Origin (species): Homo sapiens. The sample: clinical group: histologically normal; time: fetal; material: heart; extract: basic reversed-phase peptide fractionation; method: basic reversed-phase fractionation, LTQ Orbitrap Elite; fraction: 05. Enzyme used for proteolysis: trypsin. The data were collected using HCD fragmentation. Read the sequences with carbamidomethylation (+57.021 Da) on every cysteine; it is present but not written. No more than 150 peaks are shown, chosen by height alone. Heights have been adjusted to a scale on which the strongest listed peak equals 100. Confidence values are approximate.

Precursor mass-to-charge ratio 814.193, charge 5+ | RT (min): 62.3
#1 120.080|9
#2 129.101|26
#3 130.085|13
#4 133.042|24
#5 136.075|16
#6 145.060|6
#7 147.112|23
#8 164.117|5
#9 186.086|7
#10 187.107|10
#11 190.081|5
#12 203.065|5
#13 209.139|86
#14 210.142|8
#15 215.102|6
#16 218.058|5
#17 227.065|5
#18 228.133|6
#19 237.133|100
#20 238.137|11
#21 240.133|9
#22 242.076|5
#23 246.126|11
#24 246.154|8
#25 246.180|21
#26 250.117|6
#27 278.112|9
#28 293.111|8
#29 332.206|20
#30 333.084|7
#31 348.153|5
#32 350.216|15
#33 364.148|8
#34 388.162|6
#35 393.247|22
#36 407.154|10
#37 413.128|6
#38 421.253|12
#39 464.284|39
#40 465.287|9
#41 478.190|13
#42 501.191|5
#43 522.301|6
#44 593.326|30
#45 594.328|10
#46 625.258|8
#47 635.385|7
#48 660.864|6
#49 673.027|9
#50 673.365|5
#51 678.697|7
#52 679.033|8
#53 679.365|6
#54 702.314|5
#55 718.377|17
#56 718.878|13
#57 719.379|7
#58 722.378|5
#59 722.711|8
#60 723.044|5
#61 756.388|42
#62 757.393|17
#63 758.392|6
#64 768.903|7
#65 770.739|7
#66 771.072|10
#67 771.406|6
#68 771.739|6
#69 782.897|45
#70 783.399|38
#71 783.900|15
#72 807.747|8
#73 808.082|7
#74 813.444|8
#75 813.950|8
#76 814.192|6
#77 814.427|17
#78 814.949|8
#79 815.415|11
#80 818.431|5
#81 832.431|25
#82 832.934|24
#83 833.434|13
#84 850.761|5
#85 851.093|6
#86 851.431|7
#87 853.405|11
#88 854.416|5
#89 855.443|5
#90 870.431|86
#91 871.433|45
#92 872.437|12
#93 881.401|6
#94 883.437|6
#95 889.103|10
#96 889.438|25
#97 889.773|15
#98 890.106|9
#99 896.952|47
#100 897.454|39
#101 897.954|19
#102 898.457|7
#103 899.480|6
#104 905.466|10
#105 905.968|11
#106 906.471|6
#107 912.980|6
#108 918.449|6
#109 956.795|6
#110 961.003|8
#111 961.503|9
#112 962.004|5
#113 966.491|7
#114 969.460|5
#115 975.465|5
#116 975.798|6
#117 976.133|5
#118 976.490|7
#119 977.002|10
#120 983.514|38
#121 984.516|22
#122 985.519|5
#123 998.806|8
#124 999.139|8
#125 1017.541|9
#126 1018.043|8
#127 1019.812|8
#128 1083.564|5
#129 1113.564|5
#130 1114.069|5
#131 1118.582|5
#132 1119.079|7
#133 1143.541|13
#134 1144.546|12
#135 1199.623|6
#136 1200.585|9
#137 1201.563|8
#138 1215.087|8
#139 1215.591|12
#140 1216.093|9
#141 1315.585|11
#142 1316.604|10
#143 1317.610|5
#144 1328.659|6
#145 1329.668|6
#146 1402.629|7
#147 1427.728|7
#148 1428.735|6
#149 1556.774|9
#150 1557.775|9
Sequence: HVLATLGERLTEDEVEKLMAGQEDSN(deam)GCINYEAFVK - near certain
PTMs: deamidation on N26
Chemical formula: C174H276N46O62S2
Share of listed intensity explained: 77%
From protein: Myosin light chain 3 (MYL3, P08590)
Protein positions: 155-190
Species: Homo sapiens
Order not shown by the fragments: H1-V2, G7-E12, G21-Q22, N26-G27
Fragment ions: immonium F (120.080), y1-H2O (129.101), y1-NH3 (130.085), immonium C(cam) (133.042), immonium Y (136.075), y1 (147.112), internal GQ (186.086), internal DS (203.065), a2 (209.139), a2 13C (210.142), internal GC (218.058), internal IN (228.133), b2 (237.133), b2 13C (238.137), y2 (246.180), internal NY-CO (250.117), internal NY (278.112), internal YE (293.111), b3-H2O (332.206), internal N(deam)GC (333.084), internal EAF (348.153), b3 (350.216), internal YEA (364.148), internal CIN (388.162), y3 (393.247), internal NYE (407.154), b4 (421.253), y4 (464.284), y4 13C (465.287), internal NYEA (478.190), b5 (522.301), y5 (593.326), y5 13C (594.328), b6 (635.385), b12++ (660.864), b18+++ (678.697), b18+++ 13C (679.033), b18+++ 13C2 (679.365), b13++ (718.377), b13++ 13C (718.878), b13++ 13C2 (719.379), b19+++ (722.378), b19+++ 13C (722.711), b19+++ 13C2 (723.044), y6 (756.388), y6 13C (757.393), y6 13C2 (758.392), b14++ (782.897), b14++ 13C (783.399), b14++ 13C2 (783.900), b22+++ (807.747), b22+++ 13C (808.082), parent^5 (814.192), b15++ (832.431), b15++ 13C (832.934), b15++ 13C2 (833.434), b23+++ (850.761), b23+++ 13C (851.093), b23+++ 13C2 (851.431), y7-NH3 (853.405), y7-NH3 13C (854.416), y7 (870.431), y7 13C (871.433), y7 13C2 (872.437), b24+++ (889.103), b24+++ 13C (889.438), b24+++ 13C2 (889.773), b24+++ 13C3 (890.106), b16++ (896.952), b16++ 13C (897.454), b16++ 13C2 (897.954), b16++ 13C3 (898.457), b17++ (961.003), b17++ 13C (961.503), b17++ 13C2 (962.004), y8-NH3 (966.491), b27+++ (975.465), b27+++ 13C (975.798), b27+++ 13C2 (976.133), y8 (983.514), y8 13C (984.516), y8 13C2 (985.519), b18++ (1017.541), b18++ 13C (1018.043), b20++ (1118.582), b20++ 13C (1119.079), y9 (1143.541), y9 13C (1144.546), y11 (1315.585), y12 (1402.629)